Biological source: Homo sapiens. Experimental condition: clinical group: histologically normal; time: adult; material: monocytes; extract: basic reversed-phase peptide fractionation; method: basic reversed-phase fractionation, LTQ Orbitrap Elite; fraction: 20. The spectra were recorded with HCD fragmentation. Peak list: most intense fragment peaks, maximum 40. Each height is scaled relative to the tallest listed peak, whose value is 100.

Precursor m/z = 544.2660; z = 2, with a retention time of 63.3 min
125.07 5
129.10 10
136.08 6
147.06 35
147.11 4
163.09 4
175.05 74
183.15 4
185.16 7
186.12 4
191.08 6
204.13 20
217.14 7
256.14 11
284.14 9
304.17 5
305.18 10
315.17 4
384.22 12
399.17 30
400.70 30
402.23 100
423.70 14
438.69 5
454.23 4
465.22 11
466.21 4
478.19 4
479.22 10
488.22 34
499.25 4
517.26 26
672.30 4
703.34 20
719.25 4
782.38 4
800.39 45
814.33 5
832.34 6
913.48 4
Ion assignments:
m/z 147.11: y1 +K
m/z 204.13: y2 +G
m/z 305.18: y3 +T
m/z 402.23: y4 +P
m/z 517.26: y5 +D
m/z 703.34: y6 +W
m/z 800.39: y7 +P
m/z 400.70: y7^2
m/z 913.48: y8 +L
m/z 175.05: b1 +[+43.0058]-M
m/z 129.10: y1-H2O
m/z 186.12: y2-H2O
m/z 384.22: y4-H2O
m/z 499.25: y5-H2O
m/z 782.38: y7-H2O
m/z 147.06: a1
m/z 256.14: int(PW-CO)
m/z 284.14: int(PW)
m/z 399.17: int(PWD)
Rank 1: [+43.0058]-MLPWDPTGK (prob. 99%)
Modified residues: carbamylation on the N-terminus | Chemical formula: C49H74N12O14S | Theoretical neutral mass: 1086.5168 Da | Explained intensity: 75% | From protein: Small ribosomal subunit protein uS3 (RPS3, P23396) | Organism: Homo sapiens | Order not fixed by the main ion series: none